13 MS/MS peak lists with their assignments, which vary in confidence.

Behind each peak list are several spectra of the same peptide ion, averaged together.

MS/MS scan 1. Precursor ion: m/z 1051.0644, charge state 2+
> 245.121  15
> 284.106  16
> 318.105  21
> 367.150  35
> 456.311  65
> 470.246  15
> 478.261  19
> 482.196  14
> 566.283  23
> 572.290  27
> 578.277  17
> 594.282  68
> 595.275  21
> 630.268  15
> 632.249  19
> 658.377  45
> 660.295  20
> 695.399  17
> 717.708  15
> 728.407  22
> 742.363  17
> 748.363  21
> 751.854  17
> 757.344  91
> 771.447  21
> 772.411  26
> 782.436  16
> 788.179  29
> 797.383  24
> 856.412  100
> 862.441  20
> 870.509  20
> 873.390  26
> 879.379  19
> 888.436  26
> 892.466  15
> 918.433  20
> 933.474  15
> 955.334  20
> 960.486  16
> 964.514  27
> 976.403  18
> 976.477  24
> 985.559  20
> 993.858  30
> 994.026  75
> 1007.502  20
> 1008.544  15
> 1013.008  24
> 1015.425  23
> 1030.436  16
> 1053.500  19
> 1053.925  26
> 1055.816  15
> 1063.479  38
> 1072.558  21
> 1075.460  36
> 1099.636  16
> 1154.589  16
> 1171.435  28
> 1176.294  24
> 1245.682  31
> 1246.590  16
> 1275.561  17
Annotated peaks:
y4: 456.311
y6 +SD: 658.377
y7 +L: 771.447
y8 +V: 870.509
y9 +D: 985.559
y11 +FI: 1245.682
y18++: 994.026
b7: 594.282
b8 +Y: 757.344
b9 +V: 856.412
a7: 566.283
b7 13C: 595.275
Candidate peptides:
* GGPPGDLYVFIDVLSDPVLK - fairly high
Modifications: none

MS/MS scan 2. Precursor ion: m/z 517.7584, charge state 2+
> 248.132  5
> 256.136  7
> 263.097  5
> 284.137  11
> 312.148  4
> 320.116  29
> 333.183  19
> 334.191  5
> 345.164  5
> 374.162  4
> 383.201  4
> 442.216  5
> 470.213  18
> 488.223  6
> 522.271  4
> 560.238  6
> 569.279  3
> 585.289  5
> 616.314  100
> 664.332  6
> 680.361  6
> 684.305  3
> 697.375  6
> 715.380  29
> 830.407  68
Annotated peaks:
y2 +WK: 333.183
y4 +PW: 616.314
y5 +V: 715.380
y6 +D: 830.407
b3 +GFD: 320.116
b6-H2O: 684.305
internal-PW-CO: 256.136
internal-FD: 263.097
internal-PW: 284.137
internal-DVP: 312.148
internal-VPW: 383.201
internal-PWW: 470.213
internal-VPWW: 569.279
y2 13C: 334.191
Candidate peptides:
* GFDVPWWK - high
Modifications: none

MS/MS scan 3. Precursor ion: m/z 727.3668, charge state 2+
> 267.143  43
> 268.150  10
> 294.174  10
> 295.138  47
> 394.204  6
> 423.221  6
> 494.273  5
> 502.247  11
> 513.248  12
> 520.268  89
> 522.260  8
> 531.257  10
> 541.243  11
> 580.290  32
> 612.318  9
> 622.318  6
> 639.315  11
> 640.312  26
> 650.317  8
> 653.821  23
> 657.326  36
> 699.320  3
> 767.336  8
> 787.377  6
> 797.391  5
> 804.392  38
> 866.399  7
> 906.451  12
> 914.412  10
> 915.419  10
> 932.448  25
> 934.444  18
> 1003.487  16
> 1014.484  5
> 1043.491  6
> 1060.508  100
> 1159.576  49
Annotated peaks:
y2 +FK: 294.174
y3 +E: 423.221
y4 +P: 520.268
y5 +H: 657.326
y6 +F: 804.392
y7 +Q: 932.448
y8 +A: 1003.487
y8++: 502.247
y9 +G: 1060.508
y10 +V: 1159.576
y10++: 580.290
y11++ +F: 653.821
b2 +FF: 295.138
b3 +V: 394.204
b5 +GA: 522.260
b6 +Q: 650.317
b7 +F: 797.391
b8 +H: 934.444
y5-H2O: 639.315
y5-NH3: 640.312
y6-NH3: 787.377
y7-NH3: 915.419
y9-NH3: 1043.491
b9-NH3: 1014.484
a2: 267.143
a5: 494.273
a6: 622.318
a8: 906.451
a2 13C: 268.150
Candidate peptides:
* FFVGAQFHPEFK - high
Modifications: none

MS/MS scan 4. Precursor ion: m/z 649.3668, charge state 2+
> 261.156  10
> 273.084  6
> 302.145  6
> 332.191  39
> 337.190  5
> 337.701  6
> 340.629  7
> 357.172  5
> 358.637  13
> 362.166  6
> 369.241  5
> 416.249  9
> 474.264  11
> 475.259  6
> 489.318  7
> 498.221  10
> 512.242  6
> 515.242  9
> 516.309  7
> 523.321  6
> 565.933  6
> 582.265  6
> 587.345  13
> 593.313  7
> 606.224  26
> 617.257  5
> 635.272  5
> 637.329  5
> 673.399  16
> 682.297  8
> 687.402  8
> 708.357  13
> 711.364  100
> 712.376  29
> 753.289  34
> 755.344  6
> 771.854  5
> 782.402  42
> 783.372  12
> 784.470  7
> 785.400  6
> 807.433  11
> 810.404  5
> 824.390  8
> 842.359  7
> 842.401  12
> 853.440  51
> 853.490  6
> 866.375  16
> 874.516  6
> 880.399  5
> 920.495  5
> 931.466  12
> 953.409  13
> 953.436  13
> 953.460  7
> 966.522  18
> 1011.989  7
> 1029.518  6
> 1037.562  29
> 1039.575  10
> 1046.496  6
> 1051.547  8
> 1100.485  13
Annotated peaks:
y4: 515.242
y6 +PV: 711.364
y7 +A: 782.402
y8 +A: 853.440
y9 +I: 966.522
y10 +A: 1037.562
b2 +FI: 261.156
b3 +A: 332.191
b5 +IA: 516.309
b6 +A: 587.345
y4-NH3: 498.221
internal-IAIA: 369.241
y6 13C: 712.376
Candidate peptides:
* FIAIAAPVPNER - high
Modifications: none

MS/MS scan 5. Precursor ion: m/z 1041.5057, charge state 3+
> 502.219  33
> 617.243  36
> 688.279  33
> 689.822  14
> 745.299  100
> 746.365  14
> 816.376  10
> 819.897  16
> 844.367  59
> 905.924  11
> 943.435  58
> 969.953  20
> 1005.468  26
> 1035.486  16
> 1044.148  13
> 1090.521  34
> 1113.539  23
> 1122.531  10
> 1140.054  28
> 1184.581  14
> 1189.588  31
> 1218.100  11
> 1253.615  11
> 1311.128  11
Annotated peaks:
y4: 502.219
y5 +D: 617.243
y6 +A: 688.279
y7 +G: 745.299
y8 +V: 844.367
y9 +V: 943.435
y11 +AV: 1113.539
y12 +A: 1184.581
y17++: 816.376
b11: 1122.531
b14++ +GQA: 689.822
b15++ +L: 746.365
b16++ +F: 819.897
b18++ +GD: 905.924
b20++ +GA: 969.953
b21++ +A: 1005.468
b23++ +AV: 1090.521
b24++ +V: 1140.054
b25++ +V: 1189.588
b26++ +G: 1218.100
b27++ +A: 1253.615
b28++ +D: 1311.128
prec-H2O+++: 1035.486
Candidate peptides:
* GPSESHLDSLVGQALFGDGAAAVVVGADPDDR - fairly high
Modifications: none; Protein match: Chalcone synthase C2 (C2, P24825)

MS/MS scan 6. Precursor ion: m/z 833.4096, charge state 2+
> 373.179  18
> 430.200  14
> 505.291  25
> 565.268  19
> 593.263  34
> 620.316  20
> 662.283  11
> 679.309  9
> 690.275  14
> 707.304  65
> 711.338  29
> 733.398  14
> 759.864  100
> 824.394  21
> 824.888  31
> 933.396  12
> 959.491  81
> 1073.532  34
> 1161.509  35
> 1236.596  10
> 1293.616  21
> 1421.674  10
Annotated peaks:
y5: 505.291
y6 +D: 620.316
y7 +L: 733.398
y9 +PE: 959.491
y10 +N: 1073.532
y11 +Y: 1236.596
y12 +G: 1293.616
y13 +Q: 1421.674
y13++: 711.338
y14++ +P: 759.864
b3 +FPQ: 373.179
b4 +G: 430.200
b5 +Y: 593.263
b6 +N: 707.304
b8 +PE: 933.396
b10 +LD: 1161.509
b6-NH3: 690.275
a5: 565.268
a6: 679.309
prec-H2O++: 824.394
prec-NH3++: 824.888
Candidate peptides:
* FPQGYNPELDSLASK - high
Modifications: none

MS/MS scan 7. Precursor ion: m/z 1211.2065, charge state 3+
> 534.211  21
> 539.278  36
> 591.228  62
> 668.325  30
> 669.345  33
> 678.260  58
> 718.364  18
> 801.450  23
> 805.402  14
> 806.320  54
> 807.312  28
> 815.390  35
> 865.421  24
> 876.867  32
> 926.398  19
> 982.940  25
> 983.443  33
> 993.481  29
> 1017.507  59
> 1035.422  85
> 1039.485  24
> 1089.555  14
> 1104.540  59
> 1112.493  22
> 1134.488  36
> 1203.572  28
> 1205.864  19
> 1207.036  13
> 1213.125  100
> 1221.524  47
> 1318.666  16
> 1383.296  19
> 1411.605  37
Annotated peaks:
y4: 534.211
y5 +G: 591.228
y6 +S: 678.260
y7 +Q: 806.320
y9 +TQ: 1035.422
y10 +V: 1134.488
y11 +S: 1221.524
b6: 539.278
b7 +E: 668.325
b8 +F: 815.390
b13: 1411.605
y7 13C: 807.312
Candidate peptides:
* GDGPVLEFTC(+57.02)TAYPDEVIIDSMSVTQQSGDDER - fairly high
Modifications: carbamidomethylation on C10

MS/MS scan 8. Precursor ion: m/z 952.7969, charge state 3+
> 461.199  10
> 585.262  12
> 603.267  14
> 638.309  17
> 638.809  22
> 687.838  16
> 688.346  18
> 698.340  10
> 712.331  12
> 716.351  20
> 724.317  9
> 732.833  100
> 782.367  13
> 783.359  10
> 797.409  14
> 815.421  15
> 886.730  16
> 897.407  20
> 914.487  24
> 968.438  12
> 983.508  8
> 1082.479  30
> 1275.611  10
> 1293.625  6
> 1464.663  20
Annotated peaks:
y5: 712.331
y6 +A: 783.359
y7 +N: 897.407
y8 +A: 968.438
y9 +N: 1082.479
y13: 1464.663
y13++: 732.833
y14++ +V: 782.367
b5: 603.267
b6 +I: 716.351
b7 +V: 815.421
b8 +V: 914.487
b11 +DYT: 1293.625
y13-NH3++: 724.317
b5-H2O: 585.262
b6-H2O: 698.340
b7-H2O: 797.409
b11-H2O: 1275.611
Candidate peptides:
* EYPNVIVVDYTVPDAVNANAELYC(+57.02)K - fairly high
Modifications: carbamidomethylation on C24

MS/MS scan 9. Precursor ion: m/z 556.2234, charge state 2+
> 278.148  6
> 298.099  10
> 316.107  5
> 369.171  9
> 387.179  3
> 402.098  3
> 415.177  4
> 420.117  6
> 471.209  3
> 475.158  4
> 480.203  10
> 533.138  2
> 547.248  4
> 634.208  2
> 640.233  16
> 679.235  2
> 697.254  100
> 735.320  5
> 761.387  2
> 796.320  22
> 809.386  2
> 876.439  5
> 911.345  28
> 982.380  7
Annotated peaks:
y2 +MK: 278.148
y4 +SD: 480.203
y5 +C(+57.02): 640.233
y6 +G: 697.254
y7 +V: 796.320
y8 +D: 911.345
y9 +A: 982.380
b3 +EAD: 316.107
b4 +V: 415.177
y6-H2O: 679.235
b3-H2O: 298.099
a4: 387.179
internal-GC(+57.02)SD: 420.117
Candidate peptides:
* EADVGC(+57.02)SDMK - high
Modifications: carbamidomethylation on C6

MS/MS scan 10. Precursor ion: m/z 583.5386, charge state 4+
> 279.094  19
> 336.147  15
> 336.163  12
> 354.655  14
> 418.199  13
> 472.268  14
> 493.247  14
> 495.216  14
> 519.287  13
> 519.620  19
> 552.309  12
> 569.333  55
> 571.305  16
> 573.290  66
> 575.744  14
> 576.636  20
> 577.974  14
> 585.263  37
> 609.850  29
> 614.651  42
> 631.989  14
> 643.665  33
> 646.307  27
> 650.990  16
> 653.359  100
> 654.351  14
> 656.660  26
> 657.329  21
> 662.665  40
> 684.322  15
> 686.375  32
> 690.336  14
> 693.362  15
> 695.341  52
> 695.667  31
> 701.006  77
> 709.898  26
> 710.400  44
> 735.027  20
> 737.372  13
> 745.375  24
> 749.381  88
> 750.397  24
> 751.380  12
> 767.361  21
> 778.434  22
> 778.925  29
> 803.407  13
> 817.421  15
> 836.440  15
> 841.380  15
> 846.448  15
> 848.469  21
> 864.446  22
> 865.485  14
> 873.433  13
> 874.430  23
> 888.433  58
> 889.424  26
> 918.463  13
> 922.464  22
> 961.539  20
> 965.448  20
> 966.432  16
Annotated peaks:
y5: 569.333
y9: 961.539
y11++ +TR: 609.850
y12++ +S: 653.359
y13++ +I: 709.898
y14++ +H: 778.434
y14+++: 519.287
y16++ +GD: 864.446
y16+++: 576.636
y20+++: 701.006
y5-NH3: 552.309
y7-NH3: 750.397
y9-H2O++: 472.268
y14+++ 13C: 519.620
y13++ 13C: 710.400
y14++ 13C: 778.925
Candidate peptides:
* ETNGSN(+0.98)GDHISTRPPPTPSPLR - low
* ETN(+0.98)GSNGDHISTRPPPTPSPLR - low
The doubt is over which residue is modified.

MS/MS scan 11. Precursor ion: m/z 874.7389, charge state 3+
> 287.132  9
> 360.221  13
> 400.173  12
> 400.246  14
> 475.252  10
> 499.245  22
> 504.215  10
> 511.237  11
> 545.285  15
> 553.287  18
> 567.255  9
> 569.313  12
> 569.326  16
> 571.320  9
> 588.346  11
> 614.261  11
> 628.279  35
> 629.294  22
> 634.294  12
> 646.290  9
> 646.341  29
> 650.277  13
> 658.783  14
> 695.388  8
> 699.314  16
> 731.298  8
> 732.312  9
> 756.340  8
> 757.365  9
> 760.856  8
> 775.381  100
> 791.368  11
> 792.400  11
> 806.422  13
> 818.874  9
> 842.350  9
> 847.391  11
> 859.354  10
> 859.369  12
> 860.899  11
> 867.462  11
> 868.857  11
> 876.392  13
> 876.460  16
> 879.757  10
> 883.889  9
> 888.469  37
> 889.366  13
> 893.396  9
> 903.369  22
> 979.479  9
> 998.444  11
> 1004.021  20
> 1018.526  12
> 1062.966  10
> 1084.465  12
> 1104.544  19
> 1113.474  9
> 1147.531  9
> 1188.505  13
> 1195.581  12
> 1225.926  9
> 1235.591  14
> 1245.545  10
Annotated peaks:
y5: 545.285
y6 +T: 646.341
y7 +E: 775.381
y8 +I: 888.469
y10 +DT: 1104.544
y11 +M: 1235.591
y23++: 1147.531
b5: 400.173
b6 +V: 499.245
b7 +E: 628.279
b8 +A: 699.314
b9 +G: 756.340
b10 +M(+15.99): 903.369
b13 +PTS: 1188.505
b14 +G: 1245.545
y6-NH3: 629.294
y7-H2O: 757.365
internal-SGAA: 287.132
Candidate peptides:
* GDGVAVEAGM(+15.99)PTSGAAMDTIETALEGR - high
Modifications: oxidation on M10

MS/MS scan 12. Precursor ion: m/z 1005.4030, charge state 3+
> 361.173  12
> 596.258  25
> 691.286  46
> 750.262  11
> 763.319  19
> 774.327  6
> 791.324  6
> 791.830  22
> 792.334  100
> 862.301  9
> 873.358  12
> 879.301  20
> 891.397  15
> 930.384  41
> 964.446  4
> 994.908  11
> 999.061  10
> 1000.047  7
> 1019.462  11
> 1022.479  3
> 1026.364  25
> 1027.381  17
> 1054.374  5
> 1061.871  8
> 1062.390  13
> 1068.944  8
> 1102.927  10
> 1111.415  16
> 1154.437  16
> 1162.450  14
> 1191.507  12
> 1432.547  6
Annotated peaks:
y3 +GER: 361.173
y7: 691.286
y8 +T: 792.334
y9 +V: 891.397
y11 +GA: 1019.462
y13 +GD: 1191.507
y13++: 596.258
y17++: 763.319
y18++ +G: 791.830
y19++ +Y: 873.358
y21++ +GG: 930.384
y22++ +Q(+0.98): 994.908
b8: 750.262
b9 +E: 879.301
b10 +F: 1026.364
y8-H2O: 774.327
b10 13C: 1027.381
Candidate peptides:
* GFSGDN(+0.98)GNEFQ(+0.98)GGYGGGGYGDGAVTGGSEGER - medium
* GFSGDNGN(+0.98)EFQ(+0.98)GGYGGGGYGDGAVTGGSEGER - very low
The doubt is over which residue is modified.

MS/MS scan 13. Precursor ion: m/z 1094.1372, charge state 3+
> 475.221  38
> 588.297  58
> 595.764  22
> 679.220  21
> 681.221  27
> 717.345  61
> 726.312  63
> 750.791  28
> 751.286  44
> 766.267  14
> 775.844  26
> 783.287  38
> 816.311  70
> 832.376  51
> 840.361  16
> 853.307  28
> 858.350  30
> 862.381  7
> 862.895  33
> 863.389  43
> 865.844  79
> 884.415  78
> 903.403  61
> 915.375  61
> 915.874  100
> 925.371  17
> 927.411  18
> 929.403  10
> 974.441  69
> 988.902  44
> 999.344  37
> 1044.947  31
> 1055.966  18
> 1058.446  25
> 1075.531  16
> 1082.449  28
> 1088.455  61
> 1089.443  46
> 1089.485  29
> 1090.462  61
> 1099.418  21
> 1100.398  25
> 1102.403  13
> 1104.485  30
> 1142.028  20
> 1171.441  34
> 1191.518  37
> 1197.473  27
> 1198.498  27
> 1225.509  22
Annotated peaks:
y4: 475.221
y5 +L: 588.297
y6 +E: 717.345
y7 +D: 832.376
y8 +A: 903.403
y9 +A: 974.441
y11++ +SE: 595.764
y13++ +FN: 726.312
y14++ +V: 775.844
b7: 783.287
b9 +SE: 999.344
b10 +T: 1100.398
b11 +A: 1171.441
y20-NH3++: 1082.449
b6-NH3: 679.220
b7-NH3: 766.267
b8-NH3: 853.307
prec-NH3+++: 1088.455
Candidate peptides:
* FDNDGFSSETASNQMVVFNSEAADELGENR - fairly high
Modifications: none

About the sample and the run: The sample originates from Zea mays. Precursor fragmentation: CID.